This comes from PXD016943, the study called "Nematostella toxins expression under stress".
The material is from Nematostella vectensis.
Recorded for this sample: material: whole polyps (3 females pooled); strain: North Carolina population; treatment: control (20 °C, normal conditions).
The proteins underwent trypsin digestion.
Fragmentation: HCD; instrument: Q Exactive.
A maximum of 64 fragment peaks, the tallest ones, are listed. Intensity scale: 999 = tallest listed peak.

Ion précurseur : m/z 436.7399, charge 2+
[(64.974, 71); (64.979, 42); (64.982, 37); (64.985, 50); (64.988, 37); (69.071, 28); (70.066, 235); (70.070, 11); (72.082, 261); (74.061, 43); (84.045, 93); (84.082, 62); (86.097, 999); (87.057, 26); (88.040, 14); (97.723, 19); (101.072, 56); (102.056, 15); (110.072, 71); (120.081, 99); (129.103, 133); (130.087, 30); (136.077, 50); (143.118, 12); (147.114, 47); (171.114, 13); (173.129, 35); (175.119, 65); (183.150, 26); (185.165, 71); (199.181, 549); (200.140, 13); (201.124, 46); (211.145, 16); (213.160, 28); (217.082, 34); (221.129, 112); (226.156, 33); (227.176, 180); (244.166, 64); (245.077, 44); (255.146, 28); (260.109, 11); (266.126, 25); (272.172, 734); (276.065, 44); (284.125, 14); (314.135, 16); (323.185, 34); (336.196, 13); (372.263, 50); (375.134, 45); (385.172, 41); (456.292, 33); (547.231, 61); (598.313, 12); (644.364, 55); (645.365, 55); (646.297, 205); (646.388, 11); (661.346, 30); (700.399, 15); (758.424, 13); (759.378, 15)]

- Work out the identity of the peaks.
  y1 +R 175.119; y2 +P 272.172; y4 +C(cam)D 547.231; y5 +V 646.297; y6 +I 759.378; b2 +LI 227.176; y2-NH3 255.146; a2 199.181; int IV-CO 185.165; int IV 213.160; int VC(cam) 260.109; int C(cam)D 276.065; int VC(cam)D 375.134; imm. P 70.066; imm. V 72.082; imm. L/I 86.097; imm. D 88.040

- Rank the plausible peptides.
  LIVC(cam)DPR, 95%

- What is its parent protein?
  Small ribosomal subunit protein uS2 (v1g198553, A7RKS5), residues 122 to 128.

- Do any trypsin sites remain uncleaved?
  None were missed.

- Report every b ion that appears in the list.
  b2.

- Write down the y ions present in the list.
  y1, y2, y4, y5 and y6.